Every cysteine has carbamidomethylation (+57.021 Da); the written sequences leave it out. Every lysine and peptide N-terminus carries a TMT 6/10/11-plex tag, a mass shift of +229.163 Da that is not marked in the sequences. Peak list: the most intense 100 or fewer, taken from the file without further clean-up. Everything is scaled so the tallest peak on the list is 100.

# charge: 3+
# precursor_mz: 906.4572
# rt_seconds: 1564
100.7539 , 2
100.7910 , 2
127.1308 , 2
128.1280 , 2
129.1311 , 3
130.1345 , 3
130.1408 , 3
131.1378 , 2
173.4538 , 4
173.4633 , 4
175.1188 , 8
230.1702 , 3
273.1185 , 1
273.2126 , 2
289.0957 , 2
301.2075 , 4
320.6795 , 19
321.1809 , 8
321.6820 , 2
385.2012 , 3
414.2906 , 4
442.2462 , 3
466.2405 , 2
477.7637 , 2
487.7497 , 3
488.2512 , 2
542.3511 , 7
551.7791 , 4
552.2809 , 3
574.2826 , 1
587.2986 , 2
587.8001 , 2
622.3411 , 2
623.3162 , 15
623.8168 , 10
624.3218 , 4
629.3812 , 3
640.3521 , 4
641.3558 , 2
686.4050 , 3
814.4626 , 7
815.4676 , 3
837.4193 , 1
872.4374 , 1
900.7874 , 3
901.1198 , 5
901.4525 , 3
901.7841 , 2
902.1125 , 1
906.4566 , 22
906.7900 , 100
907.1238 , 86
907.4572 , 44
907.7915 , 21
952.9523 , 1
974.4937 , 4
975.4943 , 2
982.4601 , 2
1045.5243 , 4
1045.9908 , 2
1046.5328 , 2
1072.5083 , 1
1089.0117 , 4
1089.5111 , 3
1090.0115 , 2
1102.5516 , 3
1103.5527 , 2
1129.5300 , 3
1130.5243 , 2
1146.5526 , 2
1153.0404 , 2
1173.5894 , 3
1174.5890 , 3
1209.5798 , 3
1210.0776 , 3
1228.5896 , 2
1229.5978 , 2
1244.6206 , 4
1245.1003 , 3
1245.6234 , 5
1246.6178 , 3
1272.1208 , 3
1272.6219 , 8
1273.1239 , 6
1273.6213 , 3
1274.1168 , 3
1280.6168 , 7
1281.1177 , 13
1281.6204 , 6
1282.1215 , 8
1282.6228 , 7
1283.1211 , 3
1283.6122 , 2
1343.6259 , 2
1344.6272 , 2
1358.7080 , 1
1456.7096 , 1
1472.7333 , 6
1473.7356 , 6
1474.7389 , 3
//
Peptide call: ALQSGQCAGAALDVFTEEPPRDR
P(correct): 99%
Modifications: only the fixed ones; Molecular formula: C112[13C]4H186N33[15N]O39S; Calculated mass: 2716.3442 Da; Error: +2.1 ppm; Share of listed intensity explained: 42%; Cleavages seen: 16 of 22; Source protein: D-3-phosphoglycerate dehydrogenase (PHGDH, O43175); Species: Homo sapiens; Measured neutral mass: 2716.350 Da; Order taken from the database: L12-D13, F15-E17, P19-D22
Peak annotations: 127.1308 = reporter ion; 128.1280 = reporter ion; 129.1311 = reporter ion; 130.1345 = reporter ion; 130.1408 = reporter ion; 131.1378 = reporter ion; 175.1188 = y1; 230.1702 = cleaved tag; 273.1185 = y2-NH3; 273.2126 = a1; 289.0957 = int QC; 301.2075 = b1; 320.6795 = y5^2; 321.1809 = y5^2 13C; 321.6820 = y5^2 13C2; 385.2012 = y6^2; 414.2906 = b2; 466.2405 = int PPRD; 542.3511 = b3; 622.3411 = y5-H2O; 623.3162 = y10^2; 623.8168 = y10^2 13C; 624.3218 = y10^2 13C2; 629.3812 = b4; 640.3521 = y5; 641.3558 = y5 13C; 686.4050 = b5; 814.4626 = b6; 815.4676 = b6 13C; 872.4374 = y16^2; 900.7874 = prec-NH3^3; 901.1198 = prec-NH3^3 13C; 901.4525 = prec-NH3^3 13C2; 901.7841 = prec-NH3^3 13C3; 906.4566 = prec^3; 974.4937 = b7; 975.4943 = b7 13C; 982.4601 = y8-NH3; 1045.5243 = b8; 1046.5328 = b8 13C; 1102.5516 = b9; 1103.5527 = b9 13C; 1129.5300 = y9-NH3; 1130.5243 = y9-NH3 13C; 1146.5526 = y9; 1173.5894 = b10; 1174.5890 = b10 13C; 1228.5896 = y10-NH3; 1229.5978 = y10-NH3 13C; 1244.6206 = b11; 1245.6234 = y10; 1246.6178 = y10 13C; 1272.1208 = b22^2; 1272.6219 = b22^2 13C; 1273.1239 = b22^2 13C2; 1273.6213 = b22^2 13C3; 1343.6259 = y11-NH3; 1344.6272 = y11-NH3 13C; 1456.7096 = y12-NH3; 1472.7333 = b13; 1473.7356 = y12; 1474.7389 = y12 13C

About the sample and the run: This sample is of Homo sapiens origin. The sample: material: sperm from semen; clinical group: normal. The sample was digested using trypsin. Acquisition details: instrument Orbitrap Fusion, fragmentation HCD.